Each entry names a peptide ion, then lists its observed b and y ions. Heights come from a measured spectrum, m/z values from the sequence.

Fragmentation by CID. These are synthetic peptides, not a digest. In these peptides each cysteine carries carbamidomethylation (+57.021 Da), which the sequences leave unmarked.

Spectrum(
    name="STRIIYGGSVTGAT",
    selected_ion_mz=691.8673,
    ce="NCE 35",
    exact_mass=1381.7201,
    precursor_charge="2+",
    msms=[(248.124, 1, "y3"), (345.188, 4, "b3"), (349.172, 12, "y4"), (448.240, 4, "y5"), (458.272, 6, "b4"), (517.785, 4, "b10^2+"), (535.272, 4, "y6"), (568.309, 8, "b11^2+"), (571.356, 58, "b5"), (592.294, 5, "y7"), (596.820, 15, "b12^2+"), (597.828, 2, "y12^2+"), (632.338, 100, "b13^2+"), (648.351, 2, "y13^2+"), (649.315, 26, "y8"), (734.420, 44, "b6"), (791.441, 7, "b7"), (812.378, 50, "y9"), (848.462, 9, "b8"), (925.463, 7, "y10"), (935.495, 10, "b9"), (1034.563, 48, "b10"), (1038.547, 6, "y11"), (1135.611, 22, "b11"), (1192.632, 7, "b12"), (1194.648, 1, "y12"), (1263.669, 2, "b13")]
)

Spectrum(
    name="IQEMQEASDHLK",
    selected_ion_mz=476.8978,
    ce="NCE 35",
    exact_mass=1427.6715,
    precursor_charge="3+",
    msms=[(242.150, 13, "b2"), (260.197, 2, "y2"), (300.161, 1, "y5^2+"), (335.680, 6, "y6^2+"), (371.193, 5, "b3"), (464.230, 3, "y8^2+"), (502.233, 3, "b4"), (512.283, 3, "y4"), (529.750, 7, "y9^2+"), (585.248, 31, "b10^2+"), (594.272, 100, "y10^2+"), (599.315, 15, "y5"), (630.292, 3, "b5"), (641.790, 3, "b11^2+"), (658.301, 32, "y11^2+"), (670.352, 9, "y6"), (759.334, 6, "b6"), (799.394, 4, "y7")]
)

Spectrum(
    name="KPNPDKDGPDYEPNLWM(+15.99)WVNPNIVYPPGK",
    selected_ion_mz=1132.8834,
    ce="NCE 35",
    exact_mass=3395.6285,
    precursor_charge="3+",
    msms=[(398.240, 20, "y4"), (532.754, 2, "b10^2+"), (552.278, 3, "b5"), (561.303, 8, "y5"), (614.286, 2, "b11^2+"), (660.372, 3, "y6"), (678.807, 2, "b12^2+"), (680.373, 1, "b6"), (727.333, 1, "b13^2+"), (765.892, 1, "y13^2+"), (773.456, 2, "y7"), (784.355, 2, "b14^2+"), (795.400, 8, "b7"), (840.897, 5, "b15^2+"), (852.421, 2, "b8"), (887.499, 2, "y8"), (915.474, 2, "y15^2+"), (933.936, 7, "b16^2+"), (949.474, 2, "b9"), (984.551, 31, "y9"), (1007.454, 12, "b17^2+"), (1021.022, 11, "y17^2+"), (1064.501, 12, "b10"), (1085.543, 2, "y18^2+"), (1098.594, 28, "y10"), (1100.494, 30, "b18^2+"), (1150.028, 11, "b19^2+"), (1197.663, 11, "y11"), (1207.050, 21, "b20^2+"), (1224.588, 5, "y20^2+"), (1227.564, 6, "b11"), (1255.576, 3, "b21^2+"), (1273.115, 2, "y21^2+"), (1301.625, 6, "y22^2+"), (1312.597, 2, "b22^2+"), (1356.607, 14, "b12"), (1369.139, 6, "b23^2+"), (1383.742, 12, "y12"), (1418.674, 19, "b24^2+"), (1423.186, 2, "y24^2+"), (1480.700, 2, "y25^2+"), (1500.205, 100, "b25^2+"), (1529.226, 2, "y26^2+"), (1530.777, 7, "y13"), (1548.732, 3, "b26^2+"), (1567.702, 2, "b14"), (1586.248, 3, "y27^2+"), (1634.774, 2, "y28^2+"), (1680.786, 3, "b15"), (1716.857, 3, "y14"), (1866.866, 1, "b16"), (1943.984, 2, "y16")]
)

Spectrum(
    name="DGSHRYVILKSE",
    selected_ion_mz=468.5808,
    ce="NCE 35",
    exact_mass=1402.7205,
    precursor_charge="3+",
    msms=[(173.056, 20, "b2"), (199.077, 7, "b4^2+"), (235.092, 20, "y2"), (260.088, 7, "b3"), (277.128, 7, "b5^2+"), (295.181, 7, "y5^2+"), (344.716, 20, "y6^2+"), (358.659, 43, "b6^2+"), (363.187, 33, "y3"), (397.147, 17, "b4"), (408.193, 100, "b7^2+"), (426.247, 37, "y7^2+"), (476.271, 23, "y4"), (504.298, 37, "y8^2+"), (521.277, 33, "b9^2+"), (553.248, 20, "b5"), (572.827, 87, "y9^2+"), (585.325, 30, "b10^2+"), (589.356, 73, "y5"), (616.343, 33, "y10^2+"), (628.841, 17, "b11^2+"), (644.854, 7, "y11^2+"), (688.424, 13, "y6"), (716.311, 10, "b6"), (815.379, 10, "b7"), (928.464, 7, "b8"), (1041.548, 7, "b9")]
)

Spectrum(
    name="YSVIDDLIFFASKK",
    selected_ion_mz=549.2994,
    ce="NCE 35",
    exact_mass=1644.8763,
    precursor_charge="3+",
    msms=[(251.103, 8, "b2"), (433.277, 1, "y4"), (534.808, 2, "y9^2+"), (580.345, 1, "y5"), (592.322, 9, "y10^2+"), (648.864, 22, "y11^2+"), (698.398, 100, "y12^2+"), (727.414, 2, "y6"), (741.914, 42, "y13^2+")]
)

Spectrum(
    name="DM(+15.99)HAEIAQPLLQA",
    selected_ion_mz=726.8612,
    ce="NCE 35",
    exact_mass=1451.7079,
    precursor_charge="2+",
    msms=[(218.114, 3, "y2"), (331.198, 5, "y3"), (505.224, 1, "b9^2+"), (541.334, 88, "y5"), (561.766, 11, "b10^2+"), (600.208, 6, "b5"), (618.308, 42, "b11^2+"), (669.393, 18, "y6"), (682.337, 60, "b12^2+"), (713.292, 12, "b6"), (740.430, 4, "y7"), (784.329, 21, "b7"), (853.514, 4, "y8"), (912.388, 100, "b8"), (1009.441, 1, "b9"), (1122.525, 18, "b10"), (1235.609, 40, "b11")]
)

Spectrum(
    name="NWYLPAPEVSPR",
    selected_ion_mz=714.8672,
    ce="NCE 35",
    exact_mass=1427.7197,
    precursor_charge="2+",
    msms=[(301.130, 10, "b2"), (359.204, 3, "y3"), (464.193, 37, "b3"), (564.806, 1, "y10^2+"), (577.277, 40, "b4"), (657.846, 1, "y11^2+"), (684.367, 8, "y6"), (745.367, 3, "b6"), (755.405, 2, "y7"), (852.457, 100, "y8"), (965.541, 16, "y9"), (1070.531, 3, "b9"), (1128.605, 18, "y10")]
)

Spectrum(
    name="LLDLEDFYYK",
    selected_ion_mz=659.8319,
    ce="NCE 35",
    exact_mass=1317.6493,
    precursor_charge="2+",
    msms=[(227.175, 14, "b2"), (310.176, 4, "y2"), (342.202, 16, "b3"), (455.286, 9, "b4"), (473.239, 5, "y3"), (546.748, 2, "y8^2+"), (584.329, 7, "b5"), (603.290, 4, "y9^2+"), (620.308, 8, "y4"), (699.356, 5, "b6"), (735.335, 17, "y5"), (846.424, 4, "b7"), (864.377, 31, "y6"), (977.461, 16, "y7"), (1009.488, 4, "b8"), (1092.488, 100, "y8"), (1172.551, 5, "b9"), (1205.573, 4, "y9")]
)

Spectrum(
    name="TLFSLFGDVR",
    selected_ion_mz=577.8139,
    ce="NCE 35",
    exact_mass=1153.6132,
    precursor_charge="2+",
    msms=[(175.119, 2, "y1"), (215.139, 17, "b2"), (274.187, 25, "y2"), (362.207, 10, "b3"), (389.214, 3, "y3"), (397.214, 6, "y7^2+"), (446.236, 27, "y4"), (449.239, 11, "b4"), (470.748, 74, "y8^2+"), (527.290, 5, "y9^2+"), (562.324, 42, "b5"), (593.304, 100, "y5"), (706.388, 27, "y6"), (709.392, 10, "b6"), (766.413, 2, "b7"), (793.420, 38, "y7"), (881.440, 20, "b8"), (940.489, 71, "y8"), (980.509, 3, "b9")]
)

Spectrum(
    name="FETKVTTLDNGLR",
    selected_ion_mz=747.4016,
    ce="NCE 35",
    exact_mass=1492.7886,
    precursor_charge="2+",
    msms=[(277.118, 5, "b2"), (345.224, 4, "y3"), (378.166, 6, "b3"), (459.267, 35, "y4"), (460.758, 11, "b8^2+"), (494.775, 2, "y9^2+"), (506.261, 11, "b4"), (558.822, 16, "y10^2+"), (574.294, 17, "y5"), (575.293, 6, "b10^2+"), (605.329, 33, "b5"), (609.346, 47, "y11^2+"), (673.867, 3, "y12^2+"), (687.378, 14, "y6"), (706.377, 9, "b6"), (788.426, 24, "y7"), (807.425, 5, "b7"), (889.474, 100, "y8"), (920.509, 8, "b8"), (988.542, 67, "y9"), (1035.536, 19, "b9"), (1116.637, 7, "y10"), (1149.579, 1, "b10"), (1217.685, 4, "y11"), (1319.684, 2, "b12")]
)